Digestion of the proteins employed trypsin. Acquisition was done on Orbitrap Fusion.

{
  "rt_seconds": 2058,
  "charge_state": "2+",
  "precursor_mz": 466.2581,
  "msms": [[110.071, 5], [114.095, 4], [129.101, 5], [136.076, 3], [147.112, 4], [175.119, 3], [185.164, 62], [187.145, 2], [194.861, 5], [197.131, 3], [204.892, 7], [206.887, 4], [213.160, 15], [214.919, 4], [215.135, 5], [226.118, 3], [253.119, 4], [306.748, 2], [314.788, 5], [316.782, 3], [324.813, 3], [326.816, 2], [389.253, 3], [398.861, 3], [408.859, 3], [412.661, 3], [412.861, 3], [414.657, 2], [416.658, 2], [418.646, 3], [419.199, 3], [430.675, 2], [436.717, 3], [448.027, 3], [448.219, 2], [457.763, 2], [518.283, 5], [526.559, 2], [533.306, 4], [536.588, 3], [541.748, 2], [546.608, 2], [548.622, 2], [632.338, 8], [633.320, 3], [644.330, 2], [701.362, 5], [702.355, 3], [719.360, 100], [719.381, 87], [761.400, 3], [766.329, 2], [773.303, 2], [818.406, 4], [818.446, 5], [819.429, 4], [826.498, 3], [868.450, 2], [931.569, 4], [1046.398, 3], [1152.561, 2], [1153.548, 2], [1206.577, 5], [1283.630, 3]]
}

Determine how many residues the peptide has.
Residues: 8.

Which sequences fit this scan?
LVSNETLR (confident, 99%)

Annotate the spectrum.
mz,ion
175.119,y1
389.253,y3
518.283,y4
632.338,y5
719.360,y6
818.446,y7
213.160,b2
644.330,b6
701.362,y6-H2O
702.355,y6-NH3
185.164,a2

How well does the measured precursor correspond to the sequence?
Referenced to the computed m/z of 466.2640, the error is -12.7 ppm.

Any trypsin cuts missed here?
Zero.